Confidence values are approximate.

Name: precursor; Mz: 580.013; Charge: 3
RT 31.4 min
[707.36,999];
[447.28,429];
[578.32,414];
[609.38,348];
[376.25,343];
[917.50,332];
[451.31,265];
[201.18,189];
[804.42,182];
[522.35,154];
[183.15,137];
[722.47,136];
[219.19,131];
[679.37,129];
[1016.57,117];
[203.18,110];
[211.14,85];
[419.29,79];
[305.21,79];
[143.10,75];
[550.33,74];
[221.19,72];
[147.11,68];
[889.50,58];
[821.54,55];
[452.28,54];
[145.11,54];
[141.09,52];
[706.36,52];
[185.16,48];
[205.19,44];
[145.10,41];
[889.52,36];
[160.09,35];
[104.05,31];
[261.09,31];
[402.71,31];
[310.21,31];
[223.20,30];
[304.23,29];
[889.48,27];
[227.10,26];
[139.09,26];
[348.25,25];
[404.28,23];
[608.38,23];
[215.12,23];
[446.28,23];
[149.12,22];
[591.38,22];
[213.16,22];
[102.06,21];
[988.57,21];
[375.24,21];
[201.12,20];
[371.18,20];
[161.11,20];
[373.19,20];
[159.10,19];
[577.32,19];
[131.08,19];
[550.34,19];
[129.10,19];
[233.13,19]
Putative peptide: [iTRAQ8plex]-AAMEPIVISAK[iTRAQ8plex] [0.99]
PTMs: an iTRAQ 8-plex tag on the N-terminus and an iTRAQ 8-plex tag on K11
Formula: C64[13C]14H136N18[15N]2O21S
Monoisotopic mass: 1737.0320 Da
Matched intensity: 75%
Bonds covered: 10 of 10
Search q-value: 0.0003
From protein: Talin-1 (Tln1, P26039)
Residues the ladder does not order: none
Assigned peaks:
mz,ion
102.06,E immonium
104.05,M immonium
183.15,int(PI-CO)
185.16,int(IV-CO)
201.12,int(IS)
211.14,int(PI)
213.16,int(IV)
227.10,int(EP)
305.21,tag ion
348.25,a(1)
376.25,b(1)
419.29,a(2)
447.28,b(2)
451.31,y(1)
522.35,y(2)
550.33,a(3)
578.32,b(3)
591.38,y(3)-H2O
609.38,y(3)
679.37,a(4)
707.36,b(4)
722.47,y(4)
804.42,b(5)
821.54,y(5)
889.50,a(6)
917.50,b(6)
988.57,a(7)
1016.57,b(7)

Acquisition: Species sampled: Mus musculus. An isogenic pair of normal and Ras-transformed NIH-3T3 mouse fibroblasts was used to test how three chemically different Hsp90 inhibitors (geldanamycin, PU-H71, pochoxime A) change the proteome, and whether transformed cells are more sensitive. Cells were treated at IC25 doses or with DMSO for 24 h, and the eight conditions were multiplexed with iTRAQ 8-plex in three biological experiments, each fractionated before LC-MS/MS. Sample conditions: material: cultured fibroblast cells; time: 24 h treatment; medium: DMEM with 10% fetal bovine serum; mixed in run: normal NIH-3T3 and Ras-transformed NIH-3T3 cells treated with vehicle (DMSO), geldanamycin, PU-H71 or pochoxime A. The digest was prepared with trypsin. Acquisition instrument: TripleTOF 5600.